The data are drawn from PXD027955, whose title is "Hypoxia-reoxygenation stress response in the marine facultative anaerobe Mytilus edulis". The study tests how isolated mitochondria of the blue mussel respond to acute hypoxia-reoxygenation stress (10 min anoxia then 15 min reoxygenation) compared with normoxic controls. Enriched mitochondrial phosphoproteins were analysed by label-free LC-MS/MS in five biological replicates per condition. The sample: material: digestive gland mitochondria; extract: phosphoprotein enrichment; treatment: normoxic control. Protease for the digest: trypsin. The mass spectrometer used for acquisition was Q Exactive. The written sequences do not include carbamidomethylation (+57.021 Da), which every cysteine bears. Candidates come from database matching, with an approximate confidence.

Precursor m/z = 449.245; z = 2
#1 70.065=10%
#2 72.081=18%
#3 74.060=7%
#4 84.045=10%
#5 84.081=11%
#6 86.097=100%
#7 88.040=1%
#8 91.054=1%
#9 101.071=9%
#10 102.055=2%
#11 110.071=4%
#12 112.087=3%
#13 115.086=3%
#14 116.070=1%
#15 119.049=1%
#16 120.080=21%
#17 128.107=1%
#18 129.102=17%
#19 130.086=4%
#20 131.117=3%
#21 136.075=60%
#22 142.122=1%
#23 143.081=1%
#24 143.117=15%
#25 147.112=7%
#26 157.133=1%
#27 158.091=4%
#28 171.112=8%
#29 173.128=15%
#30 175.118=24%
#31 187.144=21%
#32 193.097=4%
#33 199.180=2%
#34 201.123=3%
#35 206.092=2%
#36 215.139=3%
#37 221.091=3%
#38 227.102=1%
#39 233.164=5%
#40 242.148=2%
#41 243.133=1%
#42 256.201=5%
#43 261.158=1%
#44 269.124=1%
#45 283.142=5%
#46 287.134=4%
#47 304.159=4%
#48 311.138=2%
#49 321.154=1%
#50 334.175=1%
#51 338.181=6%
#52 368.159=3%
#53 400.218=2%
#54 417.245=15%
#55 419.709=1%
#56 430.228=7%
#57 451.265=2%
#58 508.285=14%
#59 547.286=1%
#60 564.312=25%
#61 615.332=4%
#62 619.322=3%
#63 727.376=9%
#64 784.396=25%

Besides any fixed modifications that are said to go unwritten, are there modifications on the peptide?
No.

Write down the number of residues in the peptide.
Length: 7 residues.

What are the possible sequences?
LGYFIER
ID confidence: very strong, 99%

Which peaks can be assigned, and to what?
175.118 (y1), 304.159 (y2), 417.245 (y3), 564.312 (y4), 727.376 (y5), 784.396 (y6), 171.112 (b2), 334.175 (b3), 158.091 (y1-NH3), 287.134 (y2-NH3), 400.218 (y3-NH3), 547.286 (y4-NH3), 143.117 (a2), 193.097 (internal-GY-CO), 215.139 (internal-IE-CO), 221.091 (internal-GY), 233.164 (internal-FI-CO), 243.133 (internal-IE), 261.158 (internal-FI), 283.142 (internal-YF-CO), 311.138 (internal-YF), 368.159 (internal-GYF), 84.045 (imm E-H2O), 86.097 (imm L/I), 102.055 (imm E), 112.087 (imm R-NH3), 120.080 (imm F), 136.075 (imm Y)

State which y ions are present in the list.
y1, y2, y3, y4, y5 and y6.